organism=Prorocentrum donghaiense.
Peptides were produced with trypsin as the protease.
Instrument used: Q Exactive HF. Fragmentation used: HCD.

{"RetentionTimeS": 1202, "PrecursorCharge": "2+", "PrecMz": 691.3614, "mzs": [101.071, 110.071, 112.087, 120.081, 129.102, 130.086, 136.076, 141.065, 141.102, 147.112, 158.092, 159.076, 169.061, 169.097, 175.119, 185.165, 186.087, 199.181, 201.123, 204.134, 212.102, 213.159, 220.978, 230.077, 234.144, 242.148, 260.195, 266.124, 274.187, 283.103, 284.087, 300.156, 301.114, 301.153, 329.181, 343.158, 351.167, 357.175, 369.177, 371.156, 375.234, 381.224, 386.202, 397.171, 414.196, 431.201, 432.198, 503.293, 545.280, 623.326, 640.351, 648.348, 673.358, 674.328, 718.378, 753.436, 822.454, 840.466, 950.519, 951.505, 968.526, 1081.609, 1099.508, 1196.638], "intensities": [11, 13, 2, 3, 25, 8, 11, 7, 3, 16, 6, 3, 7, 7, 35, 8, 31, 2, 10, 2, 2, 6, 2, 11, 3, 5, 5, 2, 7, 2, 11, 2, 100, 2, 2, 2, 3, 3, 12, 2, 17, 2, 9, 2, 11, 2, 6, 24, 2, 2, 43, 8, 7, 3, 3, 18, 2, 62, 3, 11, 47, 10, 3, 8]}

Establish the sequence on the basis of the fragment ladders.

Precursor (2+) at m/z 691.3614: neutral mass 1380.708 Da.

The y series is read from the C-terminus and starts from water plus a proton (19.018):
y1 175.119: +156.101 = R
y2 274.187: +99.068 = V
y3 375.234: +101.047 = T
y4 503.293: +128.059 = Q
y5 640.351: +137.058 = H
y6 753.436: +113.085 = L/I
y7 840.466: +87.030 = S
y8 968.526: +128.060 = Q
y9 1081.609: +113.083 = L/I
y10 1196.638: +115.029 = D
How far from the last y ion to MH+? 185.08 = a gap consistent with A + N, or G + Q

With a proton (1.007) as the starting point, the b ladder from the N-terminus reads:
b2 186.087: +185.080 = a gap consistent with A + N, or G + Q
b3 301.114: +115.027 = D
b4 414.196: +113.082 = L/I

Reading, N- to C-terminus: {185.080}DLQSLHQTVR (unresolved stretches are given as masses). L is written for L/I.

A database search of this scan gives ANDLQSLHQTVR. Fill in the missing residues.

AN accounts for the 185.080 gap (calc. 185.080).
Whole peptide: calculated 1380.711 Da, measured 1380.708.

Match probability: 99%
Fragment annotation:
  101.071 Imm-Q
  110.071 Imm-H
  112.087 Imm-R-NH3
  158.092 a2
  169.061 b2-NH3
  175.119 y1
  186.087 b2
  201.123 int SL
  230.077 int ND
  242.148 int LQ
  266.124 int HQ
  274.187 y2
  283.103 b3-H2O
  284.087 b3-NH3
  301.114 b3
  329.181 int LQS
  343.158 int NDL
  357.175 int DLQ
  375.234 y3
  386.202 a4
  397.171 b4-NH3
  414.196 b4
  503.293 y4
  623.326 y5-NH3
  640.351 y5
  753.436 y6
  822.454 y7-H2O
  840.466 y7
  950.519 y8-H2O
  951.505 y8-NH3
  968.526 y8
  1081.609 y9
  1196.638 y10